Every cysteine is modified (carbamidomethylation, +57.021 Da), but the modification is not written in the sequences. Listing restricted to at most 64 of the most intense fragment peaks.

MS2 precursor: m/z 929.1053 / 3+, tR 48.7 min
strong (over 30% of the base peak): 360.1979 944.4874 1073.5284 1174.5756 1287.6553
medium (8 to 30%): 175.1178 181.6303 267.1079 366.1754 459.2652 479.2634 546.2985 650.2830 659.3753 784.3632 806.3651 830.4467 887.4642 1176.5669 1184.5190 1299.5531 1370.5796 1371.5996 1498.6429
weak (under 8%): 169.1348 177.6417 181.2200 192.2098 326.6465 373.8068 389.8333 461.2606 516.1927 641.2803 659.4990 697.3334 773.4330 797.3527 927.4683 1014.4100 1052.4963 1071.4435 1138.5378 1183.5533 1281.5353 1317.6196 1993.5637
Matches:
1. EHVLSMSN(+0.98)DGLDAQLTEGGGNLSVGQR, fairly high
Mods: deamidation on N8
Precursor mass error: -1.6 ppm
Explained intensity: 81%
Bond coverage: 22 of 26
From protein: Metal resistance protein YCF1 (YCF1, P39109)
Position in protein: 1389-1415
Taxon: Saccharomyces cerevisiae
Neutral mass: 2784.294 Da
Residues whose order the peaks leave open: E1-H2, S5-M6, N8-D9, G25-Q26
Ion assignments:
y10+	944.4874
y12+	1174.5756
y11+	1073.5284
y3+	360.1979
y13+	1287.6553
y5+	546.2985
y9+	887.4642
b3+	366.1754
y8+	830.4467
y6+	659.3753
b14+	1498.6429
b12+	1299.5531
b13+	1370.5796
b4+	479.2634
b2+	267.1079
b15++	806.3651
b7+	784.3632
b12++	650.2830
y4+	459.2652
b11+	1184.5190
y1+	175.1178
y7+	773.4330
y10-NH3+	927.4683
b12-H2O+	1281.5353
b10+	1071.4435
b6+	697.3334
b9+	1014.4100
b15-H2O++	797.3527
b12-H2O++	641.2803

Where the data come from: The analysed material came from Saccharomyces cerevisiae. Protein digestion was performed with trypsin. Precursors were fragmented using HCD; instrument: Orbitrap Eclipse.